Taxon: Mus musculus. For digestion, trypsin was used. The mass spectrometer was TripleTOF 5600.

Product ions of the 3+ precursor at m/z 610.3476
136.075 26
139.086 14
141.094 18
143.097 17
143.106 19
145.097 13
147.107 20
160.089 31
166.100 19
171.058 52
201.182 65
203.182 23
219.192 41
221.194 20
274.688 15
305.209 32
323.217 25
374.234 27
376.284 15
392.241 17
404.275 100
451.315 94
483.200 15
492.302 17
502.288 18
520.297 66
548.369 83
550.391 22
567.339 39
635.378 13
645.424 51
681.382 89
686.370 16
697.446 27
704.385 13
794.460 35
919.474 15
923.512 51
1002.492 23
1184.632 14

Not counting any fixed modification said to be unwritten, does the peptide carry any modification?
Yes. What should be reported: an iTRAQ 8-plex tag on the N-terminus and an iTRAQ 8-plex tag on K10.

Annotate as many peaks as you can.
451.315 is y1 +K(+304.21); 548.369 is y2 +P; 274.688 is y2^2+; 645.424 is y3 +P; 323.217 is y3^2+; 404.275 is b1 +(+304.21)-V; 567.339 is b2 +Y; 681.382 is b3 +N; 794.460 is b4 +I; 923.512 is b5 +E; 1184.632 is b7 +FN; 704.385 is y9-18^2+; 376.284 is a1; 136.075 is immonium Y; 305.209 is intact tag

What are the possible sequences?
(+304.21)-VYNIEFNPPK(+304.21) (0.99)

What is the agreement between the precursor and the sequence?
Theoretical m/z = 610.3521, thus error = -7.4 ppm.